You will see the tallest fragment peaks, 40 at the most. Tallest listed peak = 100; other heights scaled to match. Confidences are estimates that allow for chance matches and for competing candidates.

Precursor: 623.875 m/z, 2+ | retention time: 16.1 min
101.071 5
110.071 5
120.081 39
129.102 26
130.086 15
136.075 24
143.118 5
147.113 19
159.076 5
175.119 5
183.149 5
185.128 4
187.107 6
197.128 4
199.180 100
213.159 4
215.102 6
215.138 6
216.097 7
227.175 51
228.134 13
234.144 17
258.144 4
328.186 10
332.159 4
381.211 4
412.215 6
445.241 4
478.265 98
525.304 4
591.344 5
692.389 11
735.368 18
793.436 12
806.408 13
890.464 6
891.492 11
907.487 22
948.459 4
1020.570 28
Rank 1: IIINTTIPFSK
Certainty: firm, 99%
Modified residues: none
Chemical formula: C59H99N13O16
Matched intensity: 77%
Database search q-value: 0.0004
Neutral mass: 1245.735 Da
Peak labels:
* 199.18 = a2
* 478.27 = y4
* 227.18 = b2
* 120.08 = immonium F
* 1020.57 = y9
* 129.10 = y1-H2O
* 907.49 = y8
* 147.11 = y1
* 234.14 = y2
* 130.09 = y1-NH3
* 228.13 = int IN
* 793.44 = y7
* 692.39 = y6
* 216.10 = int NT
* 890.46 = y8-NH3
* 215.14 = int TI
* 591.34 = y5
* 445.24 = y8-H2O^2
* 197.13 = int TI-H2O
* 332.16 = int PFS
* 381.21 = y3

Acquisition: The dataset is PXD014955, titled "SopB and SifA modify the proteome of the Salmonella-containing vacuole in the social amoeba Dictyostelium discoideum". Species in the dataset: Dictyostelium discoideum and Salmonella enterica subsp. enterica serovar Typhimurium str. 14028S. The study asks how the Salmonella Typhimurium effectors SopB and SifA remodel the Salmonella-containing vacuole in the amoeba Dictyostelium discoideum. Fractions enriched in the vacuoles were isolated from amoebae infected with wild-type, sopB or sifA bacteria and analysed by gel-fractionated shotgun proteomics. Vacuole-enriched fractions run on NuPAGE 4-12% gel, each lane cut into 10 slices, reduced, alkylated, in-gel trypsin digestion, C18 desalting; nano-LC (EASY-nLC 1000, 15 cm C18, 30 min gradient) on Q Exactive Plus, DDA top-10 HCD. Sample details: fraction: gel slice 3. Enzyme used for proteolysis: trypsin. MS2 fragmentation method: HCD.